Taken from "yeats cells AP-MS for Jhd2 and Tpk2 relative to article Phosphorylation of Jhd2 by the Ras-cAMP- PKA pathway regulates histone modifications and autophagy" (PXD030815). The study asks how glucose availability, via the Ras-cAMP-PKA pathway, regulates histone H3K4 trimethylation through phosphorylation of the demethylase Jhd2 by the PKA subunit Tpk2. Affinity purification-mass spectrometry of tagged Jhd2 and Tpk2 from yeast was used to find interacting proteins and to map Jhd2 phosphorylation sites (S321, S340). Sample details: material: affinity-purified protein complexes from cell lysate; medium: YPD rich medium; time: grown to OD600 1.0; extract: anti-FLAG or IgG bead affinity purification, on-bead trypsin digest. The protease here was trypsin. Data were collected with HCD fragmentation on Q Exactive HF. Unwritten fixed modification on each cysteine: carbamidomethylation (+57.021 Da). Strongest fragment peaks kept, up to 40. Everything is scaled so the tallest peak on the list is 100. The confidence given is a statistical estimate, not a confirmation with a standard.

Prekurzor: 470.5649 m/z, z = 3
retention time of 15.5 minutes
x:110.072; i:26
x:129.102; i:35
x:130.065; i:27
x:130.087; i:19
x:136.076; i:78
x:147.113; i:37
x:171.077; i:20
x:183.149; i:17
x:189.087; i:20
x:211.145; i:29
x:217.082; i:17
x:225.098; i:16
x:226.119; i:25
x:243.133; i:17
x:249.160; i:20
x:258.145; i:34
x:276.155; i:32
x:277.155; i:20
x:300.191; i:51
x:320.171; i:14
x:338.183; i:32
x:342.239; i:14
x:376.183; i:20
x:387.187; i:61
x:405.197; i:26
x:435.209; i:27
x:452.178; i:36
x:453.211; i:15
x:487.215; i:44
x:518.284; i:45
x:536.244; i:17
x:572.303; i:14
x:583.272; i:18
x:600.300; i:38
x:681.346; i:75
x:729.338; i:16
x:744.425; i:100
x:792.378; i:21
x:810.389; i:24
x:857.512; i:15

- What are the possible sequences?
  KDDQLEYLEEK [99%]

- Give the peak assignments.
  136.076	immonium Y
681.346	y5
387.187	y3-H2O
518.284	y4
487.215	b4
600.300	b5
147.113	y1
129.102	y1-H2O
258.145	y2-H2O
276.155	y2
405.197	y3
226.119	b2-H2O
810.389	y6
792.378	y6-H2O
249.160	internal YL-CO
171.077	b3-H2O++
277.155	internal YL
130.087	y1-NH3
583.272	b5-NH3
243.133	internal LE
729.338	b6
572.303	a5